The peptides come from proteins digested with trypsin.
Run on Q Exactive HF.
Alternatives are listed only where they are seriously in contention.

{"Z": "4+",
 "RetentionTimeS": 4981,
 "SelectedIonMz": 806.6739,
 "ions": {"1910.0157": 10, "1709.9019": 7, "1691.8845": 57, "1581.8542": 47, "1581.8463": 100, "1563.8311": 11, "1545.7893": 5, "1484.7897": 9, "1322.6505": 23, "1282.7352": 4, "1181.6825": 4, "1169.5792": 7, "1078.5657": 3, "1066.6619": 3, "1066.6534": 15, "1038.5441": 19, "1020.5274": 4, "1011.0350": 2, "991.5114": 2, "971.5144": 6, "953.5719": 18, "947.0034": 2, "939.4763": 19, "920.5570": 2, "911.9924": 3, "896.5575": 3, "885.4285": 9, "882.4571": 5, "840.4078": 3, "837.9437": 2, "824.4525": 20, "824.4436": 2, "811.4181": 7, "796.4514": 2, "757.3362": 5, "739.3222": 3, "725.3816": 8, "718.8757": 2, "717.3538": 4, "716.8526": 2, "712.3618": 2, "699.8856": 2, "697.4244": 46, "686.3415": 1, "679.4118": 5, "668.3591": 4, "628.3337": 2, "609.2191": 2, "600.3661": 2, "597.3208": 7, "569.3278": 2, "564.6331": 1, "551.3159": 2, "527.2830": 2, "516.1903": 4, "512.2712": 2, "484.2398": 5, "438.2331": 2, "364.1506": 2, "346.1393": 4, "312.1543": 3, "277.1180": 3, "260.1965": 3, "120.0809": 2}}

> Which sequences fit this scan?
  VDPVTGEIAGVFESIQPSDTDLGAKPPKDIK, probability 0.99

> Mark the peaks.
- immonium F, 120.0809
- y2, 260.1965
- internal-FE, 277.1180
- b3, 312.1543
- internal-FES-H2O, 346.1393
- internal-FES, 364.1506
- internal-PPKD, 438.2331
- internal-PVTGE, 484.2398
- b5, 512.2712
- internal-PSDTD, 516.1903
- internal-PPKDI, 551.3159
- internal-PVTGEI, 597.3208
- y5, 600.3661
- y6-H2O, 679.4118
- y6, 697.4244
- b8, 811.4181
- b9, 882.4571
- y8, 896.5575
- y17²⁺, 911.9924
- b10, 939.4763
- y18-NH3²⁺, 947.0034
- y9, 953.5719
- y28³⁺, 971.5144
- y19-H2O²⁺, 1011.0350
- b11-H2O, 1020.5274
- b11, 1038.5441
- y10, 1066.6619
- y11, 1181.6825
- y12, 1282.7352
- y14, 1484.7897
- y15-H2O, 1563.8311
- y15, 1581.8463
- y16-H2O, 1691.8845
- y16, 1709.9019
- y18, 1910.0157

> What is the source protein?
Oxygen-evolving enhancer protein 1, chloroplastic (PSBO, P12853), residues 251 to 281; number of other genes with the same peptide: 1.

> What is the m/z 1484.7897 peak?
The ion y14 gives the peak at m/z 1484.7897; it corresponds to the last 14 residues (SDTDLGAKPPKDIK), charge 1+.